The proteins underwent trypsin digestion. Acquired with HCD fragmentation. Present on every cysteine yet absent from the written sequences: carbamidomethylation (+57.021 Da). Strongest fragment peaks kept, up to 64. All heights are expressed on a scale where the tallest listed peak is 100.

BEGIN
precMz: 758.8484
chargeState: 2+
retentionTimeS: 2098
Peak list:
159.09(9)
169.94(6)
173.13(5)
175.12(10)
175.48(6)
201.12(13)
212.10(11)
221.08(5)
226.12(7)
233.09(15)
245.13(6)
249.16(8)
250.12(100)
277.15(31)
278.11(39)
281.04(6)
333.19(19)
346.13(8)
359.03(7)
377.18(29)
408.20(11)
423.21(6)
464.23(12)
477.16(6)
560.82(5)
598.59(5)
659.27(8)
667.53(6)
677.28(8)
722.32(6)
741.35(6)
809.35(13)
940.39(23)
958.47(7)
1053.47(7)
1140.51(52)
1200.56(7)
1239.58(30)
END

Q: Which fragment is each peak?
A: {"y2 +WK": 333.19, "y3 +M": 464.23, "y5 +EE": 722.32, "y6 +S": 809.35, "y7 +M": 940.39, "y9 +SI": 1140.51, "y10 +V": 1239.58, "b2 +NY": 278.11, "b3 +V": 377.18, "b9": 1053.47, "a2": 250.12, "int. SI-CO": 173.13, "int. SI": 201.12, "int. IM": 245.13, "int. SEE": 346.13, "Imm-W": 159.09}

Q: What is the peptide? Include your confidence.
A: NYVSIMSEEMWK - high

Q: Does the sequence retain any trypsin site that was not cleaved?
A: There are none.

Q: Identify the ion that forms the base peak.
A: mz=250.12; ion=a2; description=the first 2 residues (NY), charge 1+, minus CO